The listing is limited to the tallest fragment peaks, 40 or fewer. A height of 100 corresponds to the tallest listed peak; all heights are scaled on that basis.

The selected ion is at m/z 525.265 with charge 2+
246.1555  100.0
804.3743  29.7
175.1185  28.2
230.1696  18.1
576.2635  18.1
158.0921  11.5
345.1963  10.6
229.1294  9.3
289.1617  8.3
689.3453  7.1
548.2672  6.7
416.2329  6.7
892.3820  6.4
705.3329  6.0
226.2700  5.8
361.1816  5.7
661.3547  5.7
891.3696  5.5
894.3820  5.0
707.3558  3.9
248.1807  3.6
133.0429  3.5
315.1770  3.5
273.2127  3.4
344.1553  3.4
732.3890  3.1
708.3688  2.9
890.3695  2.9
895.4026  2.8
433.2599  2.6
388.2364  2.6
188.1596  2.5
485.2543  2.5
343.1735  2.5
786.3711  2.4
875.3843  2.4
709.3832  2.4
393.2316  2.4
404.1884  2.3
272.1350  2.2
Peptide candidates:
1) [TMT6plex]-DAC[Carbamidomethyl]LN[Deamidated]AR [99%]
PTMs: a TMT 6/10/11-plex tag on the N-terminus, carbamidomethylation on C3 and deamidation on N5
Formula: C39[13C]4H73N12[15N]O15S
Calculated mass: 1048.5174 Da
Species: Homo sapiens
Measured neutral mass: 1048.515 Da
Order taken from the database: none
Labelled peaks: [(133.0429, "C(cam) immonium"), (158.0921, "y1-NH3"), (175.1185, "y1"), (229.1294, "y2-NH3"), (230.1696, "whole tag"), (246.1555, "y2"), (343.1735, "y3-H2O"), (344.1553, "y3-NH3"), (345.1963, "b1"), (361.1816, "y3"), (388.2364, "a2"), (416.2329, "b2"), (548.2672, "a3"), (576.2635, "b3"), (661.3547, "a4"), (689.3453, "b4"), (705.3329, "y6"), (786.3711, "b5-H2O"), (804.3743, "b5")]

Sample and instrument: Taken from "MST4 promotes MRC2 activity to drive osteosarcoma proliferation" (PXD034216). Organism: Homo sapiens. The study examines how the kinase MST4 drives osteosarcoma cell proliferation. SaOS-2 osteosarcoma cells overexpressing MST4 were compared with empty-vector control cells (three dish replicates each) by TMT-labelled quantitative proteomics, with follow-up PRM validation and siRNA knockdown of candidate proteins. The peptides come from proteins digested with trypsin. Fragmentation was carried out by HCD, with Orbitrap Fusion as the instrument.